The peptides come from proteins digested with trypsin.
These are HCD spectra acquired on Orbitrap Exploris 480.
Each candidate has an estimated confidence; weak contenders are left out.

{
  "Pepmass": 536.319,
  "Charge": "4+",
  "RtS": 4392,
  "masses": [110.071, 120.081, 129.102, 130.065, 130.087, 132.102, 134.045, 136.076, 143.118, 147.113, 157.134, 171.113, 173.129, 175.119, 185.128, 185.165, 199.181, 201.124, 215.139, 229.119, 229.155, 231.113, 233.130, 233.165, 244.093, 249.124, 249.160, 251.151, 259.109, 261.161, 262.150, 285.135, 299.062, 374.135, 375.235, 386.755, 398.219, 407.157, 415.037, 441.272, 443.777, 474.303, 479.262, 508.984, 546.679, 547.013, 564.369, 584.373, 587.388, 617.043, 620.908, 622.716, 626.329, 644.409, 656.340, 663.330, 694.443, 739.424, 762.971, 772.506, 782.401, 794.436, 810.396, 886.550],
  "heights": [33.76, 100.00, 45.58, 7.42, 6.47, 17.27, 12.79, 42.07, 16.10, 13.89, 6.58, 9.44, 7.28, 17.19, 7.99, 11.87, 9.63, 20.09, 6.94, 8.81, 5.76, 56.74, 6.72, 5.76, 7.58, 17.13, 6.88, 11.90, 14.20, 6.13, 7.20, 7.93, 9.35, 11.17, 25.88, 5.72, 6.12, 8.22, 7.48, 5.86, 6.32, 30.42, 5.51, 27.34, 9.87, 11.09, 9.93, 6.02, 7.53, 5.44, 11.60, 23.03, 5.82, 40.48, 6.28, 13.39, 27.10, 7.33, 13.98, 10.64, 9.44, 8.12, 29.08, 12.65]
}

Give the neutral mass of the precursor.
2141.247 Da, from (m/z − 1.00728) × 4.

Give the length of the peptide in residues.
A total of 18 residues.

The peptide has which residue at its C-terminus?
Residue: arginine (R).

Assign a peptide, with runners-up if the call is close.
- EFDLLHFLLKNKGIVLSR, 99%

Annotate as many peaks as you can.
120.081 (F immonium) | 644.409 (y6+) | 110.071 (H immonium) | 474.303 (y4+) | 508.984 (y13+++) | 694.443 (y12++) | 375.235 (y3+) | 622.716 (y16+++) | 201.124 (internal LS) | 175.119 (y1+) | 249.124 (a2+) | 143.118 (internal GI-CO) | 259.109 (b2-H2O+) | 762.971 (y13++) | 886.550 (y8+) | 251.151 (internal LH) | 620.908 (y11++) | 374.135 (b3-H2O+) | 547.013 (y14+++ iso1) | 772.506 (y7+) | 564.369 (y10++) | 546.679 (y14+++) | 171.113 (internal GI) | 229.119 (internal DL) | 285.135 (internal HF) | 587.388 (y5+) | 173.129 (internal LS-CO) | 262.150 (y2+) | 443.777 (y8++) | 261.161 (internal FL) | 398.219 (internal LHF) | 584.373 (y15+++) | 233.165 (internal FL-CO) | 386.755 (y7++) | 479.262 (internal DLLH)

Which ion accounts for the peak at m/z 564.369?
That peak, m/z 564.369, is y10++: the last 10 residues (LKNKGIVLSR), charge 2+.

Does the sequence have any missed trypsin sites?
Cleavage was missed after K10 and K12, for a total of 2.

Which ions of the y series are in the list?
y1, y2, y3, y4, y5, y6, y7, y8, y10, y11, y12, y13, y14, y15 and y16.

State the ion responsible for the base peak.
The peak at m/z 120.081 is F immonium: the immonium ion of phenylalanine.